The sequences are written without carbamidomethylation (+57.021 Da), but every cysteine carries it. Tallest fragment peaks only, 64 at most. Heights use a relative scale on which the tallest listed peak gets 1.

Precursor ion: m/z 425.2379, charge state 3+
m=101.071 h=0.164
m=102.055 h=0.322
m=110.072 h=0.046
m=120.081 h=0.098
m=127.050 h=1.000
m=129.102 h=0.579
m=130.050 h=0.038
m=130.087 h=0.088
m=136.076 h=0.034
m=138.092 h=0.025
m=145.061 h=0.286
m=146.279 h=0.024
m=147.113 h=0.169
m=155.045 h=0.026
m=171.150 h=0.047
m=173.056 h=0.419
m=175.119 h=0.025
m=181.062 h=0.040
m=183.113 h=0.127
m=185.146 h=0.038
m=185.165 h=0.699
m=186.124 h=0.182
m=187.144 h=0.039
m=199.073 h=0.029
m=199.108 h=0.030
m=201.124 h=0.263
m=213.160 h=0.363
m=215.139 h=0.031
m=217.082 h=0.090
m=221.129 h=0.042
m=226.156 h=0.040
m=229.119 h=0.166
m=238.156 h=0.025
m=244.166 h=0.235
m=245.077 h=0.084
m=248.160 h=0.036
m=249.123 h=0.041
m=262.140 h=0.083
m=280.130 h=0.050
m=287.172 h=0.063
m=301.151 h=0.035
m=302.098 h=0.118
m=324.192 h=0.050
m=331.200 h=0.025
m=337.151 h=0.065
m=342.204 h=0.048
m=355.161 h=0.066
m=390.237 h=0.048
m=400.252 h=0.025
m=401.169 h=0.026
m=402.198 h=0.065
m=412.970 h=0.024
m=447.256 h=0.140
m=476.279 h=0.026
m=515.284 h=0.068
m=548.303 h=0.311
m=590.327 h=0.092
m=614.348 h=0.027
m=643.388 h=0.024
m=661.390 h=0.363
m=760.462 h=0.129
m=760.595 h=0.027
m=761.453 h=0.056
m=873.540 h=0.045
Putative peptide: GDEVIVLTGKDK (99%)
Error: -0.5 ppm | Explained intensity: 43% | Backbone bonds with an ion: 10 of 11 | From protein: Large ribosomal subunit protein uL24 (rplX, Q0K630) | Measured neutral mass: 1272.692 Da | Order not shown by the fragments: G1-D2
Assigned peaks:
y1	147.113
y2	262.140
y3	390.237
y4	447.256
y5	548.303
y6	661.390
y6++	331.200
y7	760.462
y8	873.540
b2	173.056
b3	302.098
b4	401.169
y1-H2O	129.102
y1-NH3	130.087
y6-H2O	643.388
b2-H2O	155.045
a2	145.061
int. TGK	287.172
int. GKD	301.151
int. EVI-H2O	324.192
int. EVI	342.204
int. TGKD	402.198
immonium E	102.055

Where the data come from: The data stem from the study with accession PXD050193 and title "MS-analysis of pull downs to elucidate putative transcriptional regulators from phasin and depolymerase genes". Biological source: Cupriavidus necator H16. The protease here was trypsin. What were the spectra measured on? Q Exactive HF. Note that fragments of known charge are reported as if singly charged.